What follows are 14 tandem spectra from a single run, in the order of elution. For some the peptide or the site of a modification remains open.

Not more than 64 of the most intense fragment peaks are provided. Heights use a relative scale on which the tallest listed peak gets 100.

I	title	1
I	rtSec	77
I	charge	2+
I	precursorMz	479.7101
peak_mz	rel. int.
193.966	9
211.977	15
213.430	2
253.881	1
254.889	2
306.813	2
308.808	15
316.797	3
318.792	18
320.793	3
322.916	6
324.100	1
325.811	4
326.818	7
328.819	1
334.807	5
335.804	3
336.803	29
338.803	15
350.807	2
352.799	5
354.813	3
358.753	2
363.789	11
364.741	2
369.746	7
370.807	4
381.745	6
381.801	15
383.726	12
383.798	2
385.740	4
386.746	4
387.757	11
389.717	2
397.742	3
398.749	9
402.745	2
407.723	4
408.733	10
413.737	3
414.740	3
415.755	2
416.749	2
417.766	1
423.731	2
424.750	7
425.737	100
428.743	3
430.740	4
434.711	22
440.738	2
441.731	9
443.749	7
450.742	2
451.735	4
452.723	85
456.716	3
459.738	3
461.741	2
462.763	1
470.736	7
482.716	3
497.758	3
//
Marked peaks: no assignments
Putative peptide: none found

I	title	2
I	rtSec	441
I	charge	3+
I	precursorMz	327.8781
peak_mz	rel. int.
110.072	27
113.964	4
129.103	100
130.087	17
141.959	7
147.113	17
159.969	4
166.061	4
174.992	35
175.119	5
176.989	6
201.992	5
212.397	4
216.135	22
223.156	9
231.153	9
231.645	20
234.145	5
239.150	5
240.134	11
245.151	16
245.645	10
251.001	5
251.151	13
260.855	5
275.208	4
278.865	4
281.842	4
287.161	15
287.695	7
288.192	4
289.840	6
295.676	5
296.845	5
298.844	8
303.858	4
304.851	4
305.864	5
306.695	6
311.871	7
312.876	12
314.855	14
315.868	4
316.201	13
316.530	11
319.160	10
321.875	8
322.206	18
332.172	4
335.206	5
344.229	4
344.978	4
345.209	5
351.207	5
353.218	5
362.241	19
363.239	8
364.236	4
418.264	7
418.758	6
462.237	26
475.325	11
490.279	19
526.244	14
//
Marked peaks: 147.113 -> y1 +K | 275.208 -> y2 +K | 362.241 -> y3 +S | 475.325 -> y4 +I | 306.695 -> y5(2+) +H | 363.239 -> y6(2+) +I | 418.264 -> b7(2+) | 129.103 -> y1-H2O | 130.087 -> y1-NH3 | 344.229 -> y3-H2O | 239.150 -> b2-H2O | 240.134 -> b2-NH3 | 353.218 -> b3-NH3 | 490.279 -> b4-NH3 | 245.151 -> b4-H2O(2+) | 245.645 -> b4-NH3(2+) | 321.875 -> prec-H2O(3+) | 322.206 -> prec-NH3(3+) | 364.236 -> int(IHI) | 110.072 -> imm(H)
Putative peptide: QKIHISKK
Match confidence: 0.99

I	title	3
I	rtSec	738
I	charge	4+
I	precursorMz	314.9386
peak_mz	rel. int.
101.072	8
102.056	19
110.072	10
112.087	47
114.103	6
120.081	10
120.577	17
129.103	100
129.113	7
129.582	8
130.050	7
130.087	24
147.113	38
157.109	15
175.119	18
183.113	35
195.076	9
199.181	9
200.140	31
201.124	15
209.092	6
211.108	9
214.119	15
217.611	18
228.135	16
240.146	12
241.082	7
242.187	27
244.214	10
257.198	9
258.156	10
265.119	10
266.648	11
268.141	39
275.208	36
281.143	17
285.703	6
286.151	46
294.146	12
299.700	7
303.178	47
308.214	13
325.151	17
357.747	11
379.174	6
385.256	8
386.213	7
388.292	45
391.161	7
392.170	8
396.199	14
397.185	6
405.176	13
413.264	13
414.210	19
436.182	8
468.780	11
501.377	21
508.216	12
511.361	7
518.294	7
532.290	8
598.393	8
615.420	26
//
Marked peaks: 147.113 -> y1 +K | 275.208 -> y2 +K | 388.292 -> y3 +L | 501.377 -> y4 +I | 615.420 -> y5 +N | 308.214 -> y5(2+) | 357.747 -> y6(2+) +V | 286.151 -> b2 +RE | 414.210 -> b3 +Q | 129.103 -> y1-H2O | 130.087 -> y1-NH3 | 257.198 -> y2-H2O | 598.393 -> y5-NH3 | 299.700 -> y5-NH3(2+) | 413.264 -> y7-H2O(2+) | 268.141 -> b2-H2O | 396.199 -> b3-H2O | 397.185 -> b3-NH3 | 129.113 -> a1 | 258.156 -> a2 | 386.213 -> a3 | 101.072 -> imm(Q) | 102.056 -> imm(E) | 112.087 -> imm(R-NH3)
Putative peptide: REQEVNILKK
Match confidence: 0.99

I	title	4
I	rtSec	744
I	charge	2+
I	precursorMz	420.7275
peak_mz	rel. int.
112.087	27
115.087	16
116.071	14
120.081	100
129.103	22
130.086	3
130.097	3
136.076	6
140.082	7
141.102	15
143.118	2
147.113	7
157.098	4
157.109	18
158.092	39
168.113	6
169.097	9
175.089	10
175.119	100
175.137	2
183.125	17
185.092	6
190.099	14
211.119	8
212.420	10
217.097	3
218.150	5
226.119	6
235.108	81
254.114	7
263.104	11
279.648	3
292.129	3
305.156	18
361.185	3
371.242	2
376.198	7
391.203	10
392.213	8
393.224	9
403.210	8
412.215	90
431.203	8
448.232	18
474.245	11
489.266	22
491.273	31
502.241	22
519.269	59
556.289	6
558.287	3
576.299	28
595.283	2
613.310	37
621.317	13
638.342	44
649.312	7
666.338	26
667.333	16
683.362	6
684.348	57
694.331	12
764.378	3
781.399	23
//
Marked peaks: 175.119 -> y1 +R | 393.224 -> y3 +AF | 556.289 -> y4 +Y | 613.310 -> y5 +G | 684.348 -> y6 +A | 448.232 -> b4 | 519.269 -> b5 +A | 666.338 -> b6 +F | 157.109 -> y1-H2O | 158.092 -> y1-NH3 | 376.198 -> y3-NH3 | 211.119 -> b2-NH3 | 431.203 -> b4-NH3 | 502.241 -> b5-NH3 | 649.312 -> b6-NH3 | 491.273 -> a5 | 638.342 -> a6 | 412.215 -> prec-NH3(2+) | 235.108 -> int(YA) | 292.129 -> int(AGY) | 112.087 -> imm(R-NH3) | 120.081 -> imm(F) | 136.076 -> imm(Y)
Putative peptide: RAGYAFR
Match confidence: 0.99

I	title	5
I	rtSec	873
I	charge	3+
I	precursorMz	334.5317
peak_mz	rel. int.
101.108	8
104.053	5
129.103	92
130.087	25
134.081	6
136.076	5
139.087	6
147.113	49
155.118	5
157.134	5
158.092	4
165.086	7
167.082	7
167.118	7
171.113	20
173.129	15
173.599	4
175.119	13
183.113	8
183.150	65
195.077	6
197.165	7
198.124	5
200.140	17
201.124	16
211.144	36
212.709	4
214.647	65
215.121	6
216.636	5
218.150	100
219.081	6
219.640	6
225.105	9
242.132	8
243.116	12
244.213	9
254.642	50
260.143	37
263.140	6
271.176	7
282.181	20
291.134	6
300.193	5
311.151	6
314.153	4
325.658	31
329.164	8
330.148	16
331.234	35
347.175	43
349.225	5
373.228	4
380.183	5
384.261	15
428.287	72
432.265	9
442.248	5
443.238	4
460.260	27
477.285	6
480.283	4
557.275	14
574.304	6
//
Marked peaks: 147.113 -> y1 +K | 218.150 -> y2 +A | 331.234 -> y3 +I | 428.287 -> y4 +P | 214.647 -> y4(2+) | 260.143 -> b2 +KM | 347.175 -> b3 +S | 460.260 -> b4 +L | 574.304 -> b5 +N | 129.103 -> y1-H2O | 130.087 -> y1-NH3 | 200.140 -> y2-H2O | 201.124 -> y2-NH3 | 242.132 -> b2-H2O | 243.116 -> b2-NH3 | 329.164 -> b3-H2O | 330.148 -> b3-NH3 | 165.086 -> b3-H2O(2+) | 442.248 -> b4-H2O | 557.275 -> b5-NH3 | 101.108 -> a1 | 432.265 -> a4 | 183.150 -> int(PI-CO) | 211.144 -> int(PI) | 219.081 -> int(MS) | 282.181 -> int(PIA) | 104.053 -> imm(M)
Putative peptide: KMSLNPIAK
Match confidence: 0.99

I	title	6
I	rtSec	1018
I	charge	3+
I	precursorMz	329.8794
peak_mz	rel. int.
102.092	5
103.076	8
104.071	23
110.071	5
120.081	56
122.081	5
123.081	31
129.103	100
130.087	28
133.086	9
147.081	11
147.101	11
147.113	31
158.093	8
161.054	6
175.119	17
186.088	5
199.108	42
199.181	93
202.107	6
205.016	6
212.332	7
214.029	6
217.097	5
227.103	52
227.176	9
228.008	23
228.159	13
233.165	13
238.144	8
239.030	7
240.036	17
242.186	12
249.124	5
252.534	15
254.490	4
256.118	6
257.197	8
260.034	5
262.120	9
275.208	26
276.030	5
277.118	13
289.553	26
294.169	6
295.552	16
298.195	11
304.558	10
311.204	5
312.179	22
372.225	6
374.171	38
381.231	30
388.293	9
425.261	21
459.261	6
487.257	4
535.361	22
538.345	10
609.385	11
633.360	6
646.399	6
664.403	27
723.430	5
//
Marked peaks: 147.113 -> y1 +K | 275.208 -> y2 +K | 388.293 -> y3 +I | 535.361 -> y4 +F | 664.403 -> y5 +E | 381.231 -> y6(2+) +P | 254.490 -> y6(3+) | 227.176 -> b2 +LI | 129.103 -> y1-H2O | 130.087 -> y1-NH3 | 257.197 -> y2-H2O | 646.399 -> y5-H2O | 372.225 -> y6-H2O(2+) | 199.181 -> a2 | 374.171 -> int(PEF) | 487.257 -> int(IPEF) | 120.081 -> imm(F)
Putative peptide: LIPEFIKK
Match confidence: 0.99

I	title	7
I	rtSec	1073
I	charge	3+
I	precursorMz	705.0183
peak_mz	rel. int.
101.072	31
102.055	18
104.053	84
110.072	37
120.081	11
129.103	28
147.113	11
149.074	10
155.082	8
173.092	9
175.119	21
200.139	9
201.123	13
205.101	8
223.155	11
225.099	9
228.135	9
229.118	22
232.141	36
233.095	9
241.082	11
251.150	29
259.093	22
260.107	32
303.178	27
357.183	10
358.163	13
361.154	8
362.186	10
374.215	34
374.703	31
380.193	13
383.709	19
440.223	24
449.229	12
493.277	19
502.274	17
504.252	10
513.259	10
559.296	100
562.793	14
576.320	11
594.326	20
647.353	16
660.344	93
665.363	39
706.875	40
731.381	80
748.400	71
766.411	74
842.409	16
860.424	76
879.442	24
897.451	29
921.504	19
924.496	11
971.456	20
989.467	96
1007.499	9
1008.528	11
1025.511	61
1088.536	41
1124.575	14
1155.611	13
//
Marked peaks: 175.119 -> y1 +R | 232.141 -> y2 +G | 303.178 -> y3 +A | 374.215 -> y4 +A | 502.274 -> y5 +Q | 559.296 -> y6 +G | 660.344 -> y7 +T | 731.381 -> y8 +A | 860.424 -> y9 +E | 989.467 -> y10 +E | 1088.536 -> y11 +V | 251.150 -> b2 +HL | 380.193 -> b3 +E | 493.277 -> b4 +L | 594.326 -> b5 +T | 665.363 -> b6 +A | 766.411 -> b7 +T | 383.709 -> b7(2+) | 897.451 -> b8 +M | 449.229 -> b8(2+) | 1025.511 -> b9 +Q | 513.259 -> b9(2+) | 1124.575 -> b10 +V | 562.793 -> b10(2+) | 842.409 -> y9-H2O | 971.456 -> y10-H2O | 362.186 -> b3-H2O | 576.320 -> b5-H2O | 647.353 -> b6-H2O | 748.400 -> b7-H2O | 374.703 -> b7-H2O(2+) | 879.442 -> b8-H2O | 440.223 -> b8-H2O(2+) | 1007.499 -> b9-H2O | 504.252 -> b9-H2O(2+) | 223.155 -> a2 | 155.082 -> int(TA-H2O) | 173.092 -> int(TA) | 200.139 -> int(QV-CO) | 201.123 -> int(VE-CO) | 205.101 -> int(TM-CO) | 228.135 -> int(QV) | 229.118 -> int(VE) | 233.095 -> int(TM) | 241.082 -> int(EE-H2O) | 259.093 -> int(EE) | 260.107 -> int(MQ) | 358.163 -> int(VEE) | 361.154 -> int(TMQ) | 101.072 -> imm(Q) | 102.055 -> imm(E) | 104.053 -> imm(M) | 110.072 -> imm(H)
Putative peptide: HLELTATMQVEEATGQAAGR
Match confidence: 0.99

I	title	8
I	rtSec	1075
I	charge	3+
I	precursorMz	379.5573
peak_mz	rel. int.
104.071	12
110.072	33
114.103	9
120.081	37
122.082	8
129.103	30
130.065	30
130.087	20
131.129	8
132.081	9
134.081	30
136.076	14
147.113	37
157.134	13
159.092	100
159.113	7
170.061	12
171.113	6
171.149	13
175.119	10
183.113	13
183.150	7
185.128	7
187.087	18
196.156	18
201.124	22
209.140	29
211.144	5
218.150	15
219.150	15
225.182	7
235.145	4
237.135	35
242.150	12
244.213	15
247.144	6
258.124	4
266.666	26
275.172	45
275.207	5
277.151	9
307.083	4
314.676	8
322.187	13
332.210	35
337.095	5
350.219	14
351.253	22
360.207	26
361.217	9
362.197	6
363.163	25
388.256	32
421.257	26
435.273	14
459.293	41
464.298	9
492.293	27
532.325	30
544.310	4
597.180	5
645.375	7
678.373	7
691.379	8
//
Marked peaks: 147.113 -> y1 +K | 218.150 -> y2 +A | 275.172 -> y3 +G | 388.256 -> y4 +L | 459.293 -> y5 +A | 645.375 -> y6 +W | 237.135 -> b2 +HV | 350.219 -> b3 +L | 421.257 -> b4 +A | 492.293 -> b5 +A | 678.373 -> b6 +W | 129.103 -> y1-H2O | 130.087 -> y1-NH3 | 201.124 -> y2-NH3 | 314.676 -> y6-NH3(2+) | 332.210 -> b3-H2O | 209.140 -> a2 | 464.298 -> a5 | 157.134 -> int(LA-CO) | 171.113 -> int(LG) | 185.128 -> int(LA) | 242.150 -> int(ALG) | 258.124 -> int(AW) | 110.072 -> imm(H) | 159.092 -> imm(W)
Putative peptide: HVLAAWALGAK
Match confidence: 0.99

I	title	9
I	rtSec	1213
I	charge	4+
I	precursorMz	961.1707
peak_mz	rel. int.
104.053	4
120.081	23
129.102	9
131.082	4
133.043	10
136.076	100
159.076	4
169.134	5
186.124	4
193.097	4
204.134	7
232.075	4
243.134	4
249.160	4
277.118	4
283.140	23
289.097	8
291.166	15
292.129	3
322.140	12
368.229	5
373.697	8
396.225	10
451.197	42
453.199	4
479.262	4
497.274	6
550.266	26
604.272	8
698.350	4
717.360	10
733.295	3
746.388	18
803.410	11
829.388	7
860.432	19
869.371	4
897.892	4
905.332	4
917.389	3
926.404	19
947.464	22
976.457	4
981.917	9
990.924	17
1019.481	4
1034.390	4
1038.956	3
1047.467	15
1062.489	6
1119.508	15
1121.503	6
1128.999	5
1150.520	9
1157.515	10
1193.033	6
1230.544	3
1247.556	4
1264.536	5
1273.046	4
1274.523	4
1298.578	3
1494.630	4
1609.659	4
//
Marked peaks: 204.134 -> y2 +GK | 291.166 -> y3 +S | 451.197 -> y4 +C(+57.02) | 550.266 -> y5 +V | 746.388 -> y7 +PV | 373.697 -> y7(2+) | 803.410 -> y8 +G | 860.432 -> y9 +G | 947.464 -> y10 +S | 1062.489 -> y11 +D | 1119.508 -> y12 +G | 1494.630 -> y15 +SC(+57.02)Q | 1609.659 -> y16 +D | 897.892 -> y18(2+) +GK | 926.404 -> y19(2+) +G | 990.924 -> y20(2+) +E | 1047.467 -> y21(2+) +L | 1128.999 -> y22(2+) +Y | 1157.515 -> y23(2+) +G | 1193.033 -> y24(2+) +A | 1273.046 -> y25(2+) +C(+57.02) | 159.076 -> b2 +SA | 322.140 -> b3 +Y | 604.272 -> b6 +PGQ | 717.360 -> b7 +I | 1019.481 -> b10 +TSN | 1150.520 -> b11 +M | 129.102 -> y1-H2O | 186.124 -> y2-H2O | 1230.544 -> y13-NH3 | 917.389 -> y19-H2O(2+) | 981.917 -> y20-H2O(2+) | 1038.956 -> y21-NH3(2+) | 1264.536 -> y25-NH3(2+) | 131.082 -> a2 | 232.075 -> int(C(+57.02)A) | 243.134 -> int(LE) | 283.140 -> int(PGQ) | 289.097 -> int(C(+57.02)Q) | 292.129 -> int(AGY) | 396.225 -> int(PGQI) | 497.274 -> int(PGQIT) | 104.053 -> imm(M) | 120.081 -> imm(F) | 133.043 -> imm(C(cam)) | 136.076 -> imm(Y)
Putative peptide: SAYPGQITSNMFC(+57.02)AGYLEGGKDSC(+57.02)QGDSGGPVVC(+57.02)SGK
Match confidence: 0.99

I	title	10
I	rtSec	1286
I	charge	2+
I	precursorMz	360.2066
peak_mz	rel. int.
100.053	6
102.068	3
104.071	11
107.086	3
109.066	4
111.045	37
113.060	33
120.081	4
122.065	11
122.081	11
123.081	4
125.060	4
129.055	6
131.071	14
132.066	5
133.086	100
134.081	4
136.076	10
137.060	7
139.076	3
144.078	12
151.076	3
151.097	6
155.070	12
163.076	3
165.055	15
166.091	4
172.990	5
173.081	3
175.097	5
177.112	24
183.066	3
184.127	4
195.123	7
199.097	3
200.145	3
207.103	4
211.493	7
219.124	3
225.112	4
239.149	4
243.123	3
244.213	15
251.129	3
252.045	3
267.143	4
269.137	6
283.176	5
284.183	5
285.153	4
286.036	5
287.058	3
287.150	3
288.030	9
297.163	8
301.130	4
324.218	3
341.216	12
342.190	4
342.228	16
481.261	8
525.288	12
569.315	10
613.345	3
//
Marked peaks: no assignments
Putative peptide: unidentified

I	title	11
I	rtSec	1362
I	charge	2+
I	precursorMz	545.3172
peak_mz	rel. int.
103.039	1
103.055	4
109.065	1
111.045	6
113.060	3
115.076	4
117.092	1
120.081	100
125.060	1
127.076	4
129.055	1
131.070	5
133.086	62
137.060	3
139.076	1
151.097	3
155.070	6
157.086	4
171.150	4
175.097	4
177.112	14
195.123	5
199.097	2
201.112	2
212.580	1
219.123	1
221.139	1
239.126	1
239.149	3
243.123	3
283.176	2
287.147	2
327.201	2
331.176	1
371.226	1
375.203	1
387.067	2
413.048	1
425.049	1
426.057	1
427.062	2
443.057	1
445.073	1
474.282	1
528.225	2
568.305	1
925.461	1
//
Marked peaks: no assignments
Putative peptide: no confident match

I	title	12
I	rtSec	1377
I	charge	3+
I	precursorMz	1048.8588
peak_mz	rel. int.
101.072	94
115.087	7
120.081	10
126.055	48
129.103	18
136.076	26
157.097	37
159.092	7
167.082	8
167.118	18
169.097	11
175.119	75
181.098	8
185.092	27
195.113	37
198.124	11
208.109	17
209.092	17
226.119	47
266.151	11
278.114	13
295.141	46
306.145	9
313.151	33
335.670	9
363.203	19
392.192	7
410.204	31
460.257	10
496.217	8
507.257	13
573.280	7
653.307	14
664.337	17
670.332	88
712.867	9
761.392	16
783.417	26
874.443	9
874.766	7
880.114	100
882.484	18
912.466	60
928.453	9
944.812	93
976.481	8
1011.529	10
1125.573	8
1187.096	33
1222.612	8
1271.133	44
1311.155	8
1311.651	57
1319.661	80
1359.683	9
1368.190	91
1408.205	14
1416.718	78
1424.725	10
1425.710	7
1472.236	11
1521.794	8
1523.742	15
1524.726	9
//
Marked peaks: 175.119 -> y1 +R | 573.280 -> y4 +PWD | 670.332 -> y5 +P | 335.670 -> y5(2+) | 783.417 -> y6 +L | 882.484 -> y7 +V | 1011.529 -> y8 +E | 1125.573 -> y9 +N | 1311.651 -> y10 +W | 1523.742 -> y12 +PD | 1187.096 -> y20(2+) | 1222.612 -> y21(2+) +A | 1271.133 -> y22(2+) +P | 1319.661 -> y23(2+) +P | 1368.190 -> y24(2+) +P | 1416.718 -> y25(2+) +P | 944.812 -> y25(3+) | 185.092 -> b2 +SP | 313.151 -> b3 +Q | 410.204 -> b4 +P | 507.257 -> b5 +P | 653.307 -> y5-NH3 | 1311.155 -> y23-NH3(2+) | 1359.683 -> y24-NH3(2+) | 1408.205 -> y25-NH3(2+) | 1472.236 -> y26-NH3(2+) | 167.082 -> b2-H2O | 295.141 -> b3-H2O | 392.192 -> b4-H2O | 157.097 -> a2 | 167.118 -> int(PP-CO) | 169.097 -> int(PA) | 195.113 -> int(PP) | 198.124 -> int(PQ-CO) | 226.119 -> int(PQ) | 266.151 -> int(PPA) | 363.203 -> int(PPPA) | 460.257 -> int(PPPPA) | 496.217 -> int(PPWD) | 101.072 -> imm(Q) | 159.092 -> imm(W)
Putative peptide: SPQPPPPAPAPARDELPDWNEVLPPWDR
Match confidence: 0.99

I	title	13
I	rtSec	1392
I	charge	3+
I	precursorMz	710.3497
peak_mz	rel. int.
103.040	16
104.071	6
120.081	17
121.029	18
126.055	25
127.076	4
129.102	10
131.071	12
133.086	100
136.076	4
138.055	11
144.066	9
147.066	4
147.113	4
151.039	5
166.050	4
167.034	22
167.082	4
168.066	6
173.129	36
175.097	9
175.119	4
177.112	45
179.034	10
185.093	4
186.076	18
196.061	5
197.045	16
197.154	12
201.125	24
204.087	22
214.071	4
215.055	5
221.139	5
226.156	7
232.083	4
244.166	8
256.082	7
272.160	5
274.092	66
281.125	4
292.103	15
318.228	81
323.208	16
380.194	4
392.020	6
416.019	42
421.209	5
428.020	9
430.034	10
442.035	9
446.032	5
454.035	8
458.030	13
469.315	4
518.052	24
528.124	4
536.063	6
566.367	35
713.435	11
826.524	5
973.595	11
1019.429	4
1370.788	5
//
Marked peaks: no assignments
Putative peptide: no confident match

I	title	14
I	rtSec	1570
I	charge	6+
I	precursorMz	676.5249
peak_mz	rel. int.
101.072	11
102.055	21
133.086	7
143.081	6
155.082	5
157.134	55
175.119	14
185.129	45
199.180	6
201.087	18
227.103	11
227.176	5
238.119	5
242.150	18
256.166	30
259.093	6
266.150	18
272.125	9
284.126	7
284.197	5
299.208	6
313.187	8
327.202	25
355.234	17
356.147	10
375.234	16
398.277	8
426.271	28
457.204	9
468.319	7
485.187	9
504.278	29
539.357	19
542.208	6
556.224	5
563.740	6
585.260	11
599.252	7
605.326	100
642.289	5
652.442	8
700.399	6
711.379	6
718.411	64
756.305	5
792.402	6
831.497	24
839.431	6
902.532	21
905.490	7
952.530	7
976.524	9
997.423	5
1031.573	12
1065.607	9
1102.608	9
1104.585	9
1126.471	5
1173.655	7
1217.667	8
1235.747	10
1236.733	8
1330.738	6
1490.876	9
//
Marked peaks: 175.119 -> y1 +R | 375.234 -> y3 +TV | 504.278 -> y4 +E | 605.326 -> y5 +T | 718.411 -> y6 +L | 831.497 -> y7 +L | 902.532 -> y8 +A | 1031.573 -> y9 +E | 1102.608 -> y10 +A | 1173.655 -> y11 +A | 185.129 -> b2 +AL | 256.166 -> b3 +A | 327.202 -> b4 +A | 426.271 -> b5 +V | 539.357 -> b6 +L | 652.442 -> b7 +L | 1235.747 -> b12 | 1490.876 -> b15 +PAS | 700.399 -> y6-H2O | 157.134 -> a2 | 299.208 -> a4 | 398.277 -> a5 | 143.081 -> int(AA) | 155.082 -> int(GP) | 199.180 -> int(LL-CO) | 201.087 -> int(EA) | 227.103 -> int(PE) | 227.176 -> int(LL) | 242.150 -> int(LQ) | 259.093 -> int(EE) | 266.150 -> int(PPA) | 272.125 -> int(EAA) | 284.126 -> int(GPE) | 284.197 -> int(AVL) | 313.187 -> int(LQA) | 355.234 -> int(LLQ) | 356.147 -> int(PEE) | 457.204 -> int(PSGSQ) | 485.187 -> int(PEEE) | 556.224 -> int(PEEEA) | 585.260 -> int(PSGSQQ) | 101.072 -> imm(Q) | 102.055 -> imm(E)
Putative peptide: ALAAVLLQALDRPASPPAPSGSQQGPEEEAAEALLTETVR
Match confidence: 0.90

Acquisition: The study's record names Homo sapiens and Mus musculus. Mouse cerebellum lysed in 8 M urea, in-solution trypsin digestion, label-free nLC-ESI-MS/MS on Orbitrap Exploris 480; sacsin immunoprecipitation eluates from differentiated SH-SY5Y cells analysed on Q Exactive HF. Recorded for this sample: strain: SH-SY5Y; material: SH-SY5Y cells differentiated into neurons; genotype: wild type; treatment: anti-sacsin immunoprecipitation; extract: sacsin immunoprecipitation eluate; method: Q Exactive HF. The protease used was trypsin. Fragmentation was carried out by HCD.